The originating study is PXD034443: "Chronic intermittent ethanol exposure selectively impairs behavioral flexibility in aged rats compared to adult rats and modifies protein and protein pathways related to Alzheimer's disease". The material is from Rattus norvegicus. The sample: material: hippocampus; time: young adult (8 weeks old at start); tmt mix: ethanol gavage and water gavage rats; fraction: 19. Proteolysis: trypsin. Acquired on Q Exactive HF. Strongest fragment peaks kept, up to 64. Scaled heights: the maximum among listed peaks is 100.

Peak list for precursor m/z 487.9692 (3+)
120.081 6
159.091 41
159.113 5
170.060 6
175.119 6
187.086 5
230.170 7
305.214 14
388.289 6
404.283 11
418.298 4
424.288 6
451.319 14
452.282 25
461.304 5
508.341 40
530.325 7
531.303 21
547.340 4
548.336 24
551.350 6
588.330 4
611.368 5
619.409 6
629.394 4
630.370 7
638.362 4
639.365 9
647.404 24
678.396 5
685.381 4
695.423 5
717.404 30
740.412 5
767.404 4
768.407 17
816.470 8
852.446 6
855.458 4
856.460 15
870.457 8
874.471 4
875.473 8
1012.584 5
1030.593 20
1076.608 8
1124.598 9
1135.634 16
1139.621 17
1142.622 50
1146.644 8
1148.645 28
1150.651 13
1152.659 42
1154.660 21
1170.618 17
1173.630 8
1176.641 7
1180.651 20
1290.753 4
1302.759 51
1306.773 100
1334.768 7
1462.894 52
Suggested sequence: [TMTpro]-VFLLPDK[TMTpro] + a sodium ion in place of a proton (+21.982 Da) (site open)
Certainty: low, 40%
Other contenders: something unlisted (low, 60%)
Labelled peaks: Imm-F at 120.081, tag ion at 305.214, b(1) at 404.283, y(1) at 451.319, b(2) at 551.350, y(2) at 588.330, y(3) at 685.381